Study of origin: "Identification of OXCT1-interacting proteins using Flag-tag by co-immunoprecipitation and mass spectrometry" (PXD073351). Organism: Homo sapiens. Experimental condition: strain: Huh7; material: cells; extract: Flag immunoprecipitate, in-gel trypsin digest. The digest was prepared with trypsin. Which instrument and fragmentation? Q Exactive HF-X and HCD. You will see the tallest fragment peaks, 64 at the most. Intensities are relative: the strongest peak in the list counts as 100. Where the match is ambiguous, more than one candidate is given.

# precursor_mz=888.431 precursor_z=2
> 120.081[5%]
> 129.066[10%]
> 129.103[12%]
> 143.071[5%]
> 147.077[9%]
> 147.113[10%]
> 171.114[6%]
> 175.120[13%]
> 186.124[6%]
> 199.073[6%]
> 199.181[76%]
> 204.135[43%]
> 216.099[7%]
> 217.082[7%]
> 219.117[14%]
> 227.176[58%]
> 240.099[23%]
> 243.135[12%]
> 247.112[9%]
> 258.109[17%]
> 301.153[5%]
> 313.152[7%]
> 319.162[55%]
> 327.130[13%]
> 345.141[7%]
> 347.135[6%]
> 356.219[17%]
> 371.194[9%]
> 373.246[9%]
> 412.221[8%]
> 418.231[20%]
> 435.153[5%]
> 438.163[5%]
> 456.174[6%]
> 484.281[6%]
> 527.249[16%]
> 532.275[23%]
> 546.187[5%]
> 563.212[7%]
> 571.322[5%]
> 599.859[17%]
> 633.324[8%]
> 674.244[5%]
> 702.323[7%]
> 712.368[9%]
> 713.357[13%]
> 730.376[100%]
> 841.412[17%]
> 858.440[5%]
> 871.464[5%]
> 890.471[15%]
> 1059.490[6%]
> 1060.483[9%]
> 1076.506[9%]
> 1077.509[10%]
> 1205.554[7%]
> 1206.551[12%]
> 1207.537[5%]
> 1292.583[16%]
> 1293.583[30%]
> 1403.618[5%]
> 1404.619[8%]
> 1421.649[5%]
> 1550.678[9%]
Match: LLEQSEW[+31.9898]QPTNVDGK - high, 90%
Formula: C76H118N20O29
Monoisotopic mass: 1774.8374 Da
Share of listed intensity explained: 74%
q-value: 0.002
Protein's organism: Homo sapiens
Measured neutral mass: 1774.847 Da
Peaks accounted for: 129.103 is y1-H2O | 147.113 is y1 | 186.124 is y2-H2O | 199.073 is internal SE-H2O | 199.181 is a2 | 204.135 is y2 | 216.099 is internal QS | 217.082 is internal SE | 227.176 is b2 | 240.099 is internal EQ-H2O | 243.135 is internal LE | 258.109 is internal EQ | 301.153 is y3-H2O | 313.152 is internal PTN | 319.162 is y3 | 327.130 is internal EQS-H2O | 345.141 is internal EQS | 347.135 is internal W[+31.9898]Q | 356.219 is b3 | 371.194 is internal LEQ | 412.221 is internal PTNV | 418.231 is y4 | 435.153 is internal SEW[+31.9898] | 484.281 is b4 | 527.249 is internal PTNVD | 532.275 is y5 | 563.212 is internal QSEW[+31.9898] | 633.324 is y6 | 712.368 is y7-H2O | 730.376 is y7 | 841.412 is y8-NH3 | 858.440 is y8 | 1076.506 is y9 | 1077.509 is y9 iso1 | 1205.554 is y10 | 1292.583 is y11 | 1403.618 is y12-NH3 | 1404.619 is y12-NH3 iso1